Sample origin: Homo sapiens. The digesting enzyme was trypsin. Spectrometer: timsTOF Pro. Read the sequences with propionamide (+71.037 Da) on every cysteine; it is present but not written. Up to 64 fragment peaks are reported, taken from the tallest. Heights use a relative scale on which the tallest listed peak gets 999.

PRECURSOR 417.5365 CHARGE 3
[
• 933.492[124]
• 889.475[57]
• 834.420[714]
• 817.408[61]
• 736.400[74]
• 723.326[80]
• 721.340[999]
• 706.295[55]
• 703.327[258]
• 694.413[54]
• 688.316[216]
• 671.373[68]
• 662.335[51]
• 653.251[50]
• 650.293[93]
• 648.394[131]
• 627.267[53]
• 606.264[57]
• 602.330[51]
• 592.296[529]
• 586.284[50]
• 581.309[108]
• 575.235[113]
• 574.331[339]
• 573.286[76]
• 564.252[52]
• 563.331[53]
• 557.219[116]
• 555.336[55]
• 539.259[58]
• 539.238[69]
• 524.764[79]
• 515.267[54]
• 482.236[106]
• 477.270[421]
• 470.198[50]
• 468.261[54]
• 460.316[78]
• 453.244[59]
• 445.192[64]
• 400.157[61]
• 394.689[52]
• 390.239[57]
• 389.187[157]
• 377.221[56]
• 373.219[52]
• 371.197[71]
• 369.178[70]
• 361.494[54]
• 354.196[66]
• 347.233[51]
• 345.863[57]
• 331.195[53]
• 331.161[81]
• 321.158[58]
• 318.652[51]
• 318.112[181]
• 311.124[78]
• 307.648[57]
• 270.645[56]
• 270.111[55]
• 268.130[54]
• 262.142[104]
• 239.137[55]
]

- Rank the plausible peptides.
  MADVLEDSKDK
Certainty: near certain, 99%
Not ruled out: none

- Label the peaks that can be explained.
  y2	262.142
y3	390.239
y4	477.270
y4 2+	239.137
y5	592.296
y6	721.340
y7	834.420
y8	933.492
y9 2+	524.764
b3	318.112
y6-H2O	703.327
y7-NH3	817.408
internal DSK	331.161
internal LEDS	445.192

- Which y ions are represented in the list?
  y2, y3, y4, y5, y6, y7, y8 and y9.